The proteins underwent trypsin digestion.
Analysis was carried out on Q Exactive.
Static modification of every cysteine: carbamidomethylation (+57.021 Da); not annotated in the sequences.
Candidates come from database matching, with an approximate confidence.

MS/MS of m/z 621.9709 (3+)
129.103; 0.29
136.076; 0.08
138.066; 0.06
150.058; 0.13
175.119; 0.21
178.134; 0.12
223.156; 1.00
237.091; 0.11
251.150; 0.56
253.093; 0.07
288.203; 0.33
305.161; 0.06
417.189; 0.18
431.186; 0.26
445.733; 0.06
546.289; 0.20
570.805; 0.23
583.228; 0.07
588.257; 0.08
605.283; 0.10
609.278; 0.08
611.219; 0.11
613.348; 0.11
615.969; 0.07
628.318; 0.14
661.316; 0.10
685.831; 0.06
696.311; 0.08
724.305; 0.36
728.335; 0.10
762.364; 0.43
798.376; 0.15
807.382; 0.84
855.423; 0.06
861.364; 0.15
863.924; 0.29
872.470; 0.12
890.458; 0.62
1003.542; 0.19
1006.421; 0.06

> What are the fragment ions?
175.12 y1
223.16 a2
251.15 b2
253.09 internal DH
288.20 y2
431.19 b7 2+
445.73 y7 2+
546.29 y4
570.81 y9 2+
609.28 b5
615.97 precursor-H2O 3+
628.32 y10 2+
661.32 y5
685.83 y11 2+
696.31 a6
724.31 b6
762.36 y6
798.38 y13-H2O 2+
807.38 y13 2+
861.36 b7
863.92 y14 2+
890.46 y7
1003.54 y8

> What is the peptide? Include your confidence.
HIGWDDHIKTDEEIR
P(correct): 0.99

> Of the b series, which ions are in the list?
b2, b5, b6 and b7.

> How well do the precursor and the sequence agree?
Theoretical m/z 621.9710; mass error -0.1 ppm.